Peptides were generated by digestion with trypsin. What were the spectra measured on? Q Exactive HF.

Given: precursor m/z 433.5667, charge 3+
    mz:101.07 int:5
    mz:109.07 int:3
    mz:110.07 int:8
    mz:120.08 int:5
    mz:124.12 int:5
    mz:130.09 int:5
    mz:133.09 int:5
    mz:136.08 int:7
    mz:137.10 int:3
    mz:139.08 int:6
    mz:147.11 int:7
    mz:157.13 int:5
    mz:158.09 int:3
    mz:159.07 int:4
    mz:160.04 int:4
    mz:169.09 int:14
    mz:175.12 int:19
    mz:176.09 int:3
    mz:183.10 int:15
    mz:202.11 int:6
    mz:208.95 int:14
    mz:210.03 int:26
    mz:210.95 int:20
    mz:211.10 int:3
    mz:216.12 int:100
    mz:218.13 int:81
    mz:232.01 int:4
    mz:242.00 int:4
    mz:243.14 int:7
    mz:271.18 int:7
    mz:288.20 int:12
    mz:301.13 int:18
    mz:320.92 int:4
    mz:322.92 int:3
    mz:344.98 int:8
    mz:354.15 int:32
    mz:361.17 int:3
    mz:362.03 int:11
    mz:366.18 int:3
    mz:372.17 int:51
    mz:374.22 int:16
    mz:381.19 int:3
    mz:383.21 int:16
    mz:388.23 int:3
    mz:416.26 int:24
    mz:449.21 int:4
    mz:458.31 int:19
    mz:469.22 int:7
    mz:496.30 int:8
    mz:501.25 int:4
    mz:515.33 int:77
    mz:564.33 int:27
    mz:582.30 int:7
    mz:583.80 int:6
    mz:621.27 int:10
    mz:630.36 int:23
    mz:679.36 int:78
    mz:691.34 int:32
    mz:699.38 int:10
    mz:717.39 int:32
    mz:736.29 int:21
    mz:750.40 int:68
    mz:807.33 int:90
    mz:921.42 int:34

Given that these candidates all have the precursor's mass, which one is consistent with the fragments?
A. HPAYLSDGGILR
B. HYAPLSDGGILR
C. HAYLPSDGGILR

Answer: B

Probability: 99%
Ions assigned: Imm-H = 110.07 | Imm-Y = 136.08 | y1-NH3 = 158.09 | y1 = 175.12 | y2-NH3 = 271.18 | y2 = 288.20 | b2 = 301.13 | b3-H2O = 354.15 | b3 = 372.17 | y4 = 458.31 | b4 = 469.22 | y5 = 515.33 | b5 = 582.30 | y6 = 630.36 | y7-H2O = 699.38 | y7 = 717.39